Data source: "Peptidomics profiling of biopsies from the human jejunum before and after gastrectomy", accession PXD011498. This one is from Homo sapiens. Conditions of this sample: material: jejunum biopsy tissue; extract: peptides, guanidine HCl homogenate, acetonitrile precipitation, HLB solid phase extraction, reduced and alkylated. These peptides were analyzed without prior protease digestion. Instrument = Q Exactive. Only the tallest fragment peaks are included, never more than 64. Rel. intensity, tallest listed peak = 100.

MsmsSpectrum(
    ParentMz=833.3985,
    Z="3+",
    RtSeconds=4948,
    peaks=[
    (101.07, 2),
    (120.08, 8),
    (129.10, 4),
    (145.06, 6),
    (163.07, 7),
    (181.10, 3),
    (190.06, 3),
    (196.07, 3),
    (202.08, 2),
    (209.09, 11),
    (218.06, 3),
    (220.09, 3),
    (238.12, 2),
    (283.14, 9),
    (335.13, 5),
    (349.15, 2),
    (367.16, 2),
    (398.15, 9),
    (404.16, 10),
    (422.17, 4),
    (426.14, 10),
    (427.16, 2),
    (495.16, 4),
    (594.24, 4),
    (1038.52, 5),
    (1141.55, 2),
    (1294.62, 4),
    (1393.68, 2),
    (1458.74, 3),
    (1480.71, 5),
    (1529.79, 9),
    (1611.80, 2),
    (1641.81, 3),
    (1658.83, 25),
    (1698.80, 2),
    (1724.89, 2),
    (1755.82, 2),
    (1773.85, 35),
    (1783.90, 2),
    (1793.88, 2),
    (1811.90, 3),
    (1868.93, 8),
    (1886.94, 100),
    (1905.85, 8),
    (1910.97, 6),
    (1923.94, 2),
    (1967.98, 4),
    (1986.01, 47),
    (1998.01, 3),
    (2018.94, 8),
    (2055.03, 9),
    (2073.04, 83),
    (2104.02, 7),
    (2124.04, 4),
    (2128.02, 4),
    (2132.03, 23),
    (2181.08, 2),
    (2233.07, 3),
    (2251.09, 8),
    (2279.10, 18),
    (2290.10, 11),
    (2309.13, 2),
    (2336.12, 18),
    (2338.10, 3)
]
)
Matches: {"[-17.0265]-QPGC[+57.0215]SVLDEAFQRYRDLLFGSG": "very strong, 99%"}
Modified residues: cyclisation to pyroglutamate on the N-terminus and carbamidomethylation on C4; Molecular formula: C110H164N30O35S; Theoretical neutral mass: 2497.1696 Da; Error: +1.6 ppm; Share of listed intensity explained: 84%; Species: Homo sapiens; Neutral mass: 2497.174 Da
Ion assignments: 163.07: y2 +SG | 220.09: y3 +G | 367.16: y4 +F | 1458.74: y12 | 1529.79: y13 +A | 1658.83: y14 +E | 1773.85: y15 +D | 1886.94: y16 +L | 1986.01: y17 +V | 2073.04: y18 +S | 2233.07: y19 +C[+57.0215] | 2290.10: y20 +G | 209.09: b2 +[-17.0265]-QP | 426.14: b4 +GC[+57.0215] | 1905.85: b16 | 2018.94: b17 +L | 2132.03: b18 +L | 2279.10: b19 +F | 2336.12: b20 +G | 145.06: y2-H2O | 202.08: y3-H2O | 349.15: y4-H2O | 1641.81: y14-NH3 | 1868.93: y16-H2O | 1967.98: y17-H2O | 2055.03: y18-H2O | 495.16: b5-H2O | 594.24: b6-H2O | 181.10: a2 | 238.12: a3 | 398.15: a4 | 2104.02: a18 | 2251.09: a19 | 190.06: internal GC[+57.0215]-CO | 218.06: internal GC[+57.0215] | 120.08: imm. F